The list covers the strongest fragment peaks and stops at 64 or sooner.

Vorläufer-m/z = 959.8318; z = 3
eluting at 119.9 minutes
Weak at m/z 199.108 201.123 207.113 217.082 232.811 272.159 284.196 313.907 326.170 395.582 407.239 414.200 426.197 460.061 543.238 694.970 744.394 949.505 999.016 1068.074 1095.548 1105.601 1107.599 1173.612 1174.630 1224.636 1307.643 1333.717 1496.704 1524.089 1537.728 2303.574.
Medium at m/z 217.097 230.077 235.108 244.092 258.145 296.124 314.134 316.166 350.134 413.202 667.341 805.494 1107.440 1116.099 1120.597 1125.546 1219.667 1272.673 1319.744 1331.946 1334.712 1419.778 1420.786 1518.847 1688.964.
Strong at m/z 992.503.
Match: FSVPTDPTTNEGLVTVVKPIDYEISR
Probability: 90%
PTMs: none
Monoisotopic mass: 2876.4808 Da
Error: -2.5 ppm
Bond coverage: 11 of 25
Source protein: Cadherin 2 (cdh2, A0A8C4HR34)
Location: 435-460
Taxon: Dicentrarchus labrax
Measured neutral mass: 2876.474 Da
Explained peaks:
ion	m/z
internal PT	199.108
internal VT	201.123
a2	207.113
internal TD	217.082
b2-H2O	217.097
b2	235.108
internal NE	244.092
internal PTD-H2O	296.124
internal PTD	314.134
b3-H2O	316.166
internal PID	326.170
internal VPTD	413.202
internal PTTN	414.200
internal PTTNE	543.238
y5	667.341
y8	992.503
y20(2+)	1116.099
y9	1120.597
y21(2+)	1173.612
y10	1219.667
y23(2+)	1272.673
y12	1419.778
y12 iso1	1420.786
y13	1518.847
y15	1688.964

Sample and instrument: Sampled organism(s): Dicentrarchus labrax. Protein cleavage by trypsin. The data come from Q Exactive.